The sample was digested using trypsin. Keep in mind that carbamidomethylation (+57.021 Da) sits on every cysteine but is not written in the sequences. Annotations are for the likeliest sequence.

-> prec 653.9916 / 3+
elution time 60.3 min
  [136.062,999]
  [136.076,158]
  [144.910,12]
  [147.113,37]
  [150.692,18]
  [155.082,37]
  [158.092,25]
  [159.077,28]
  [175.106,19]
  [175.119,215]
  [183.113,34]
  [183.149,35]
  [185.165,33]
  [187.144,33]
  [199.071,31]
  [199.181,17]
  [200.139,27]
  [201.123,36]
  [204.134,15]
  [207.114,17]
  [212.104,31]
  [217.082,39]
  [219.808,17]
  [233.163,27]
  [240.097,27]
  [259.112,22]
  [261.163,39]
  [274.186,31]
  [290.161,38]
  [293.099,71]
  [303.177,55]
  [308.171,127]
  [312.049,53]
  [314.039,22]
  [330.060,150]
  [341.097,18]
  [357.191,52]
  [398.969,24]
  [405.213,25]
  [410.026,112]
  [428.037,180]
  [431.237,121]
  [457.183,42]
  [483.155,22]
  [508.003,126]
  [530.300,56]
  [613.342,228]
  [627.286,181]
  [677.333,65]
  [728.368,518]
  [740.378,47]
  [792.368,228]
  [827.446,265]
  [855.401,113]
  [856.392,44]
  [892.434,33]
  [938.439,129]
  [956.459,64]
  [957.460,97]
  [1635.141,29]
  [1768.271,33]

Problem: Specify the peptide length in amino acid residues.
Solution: Length: 17 residues.

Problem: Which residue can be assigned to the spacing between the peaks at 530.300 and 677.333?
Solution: Measured gap 147.033 versus residue mass 147.035: a match to methionine (M) with oxidation.

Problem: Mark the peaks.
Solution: y1-NH3 (158.092); y1 (175.119); b3-H2O (290.161); y2 (303.177); b3 (308.171); y3 (431.237); HFGD internal (457.183); y4 (530.300); y5-CH4SO (613.342); b6 (627.286); y5 (677.333); y6-CH4SO (728.368); b7 (740.378); y6 (792.368); b8 (855.401); b9-H2O (938.439); b9 (956.459)

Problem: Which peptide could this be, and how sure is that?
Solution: GLHFGDIDTLVDM(ox)VQQR
Chance of being right: 0.99
Could also be: none in contention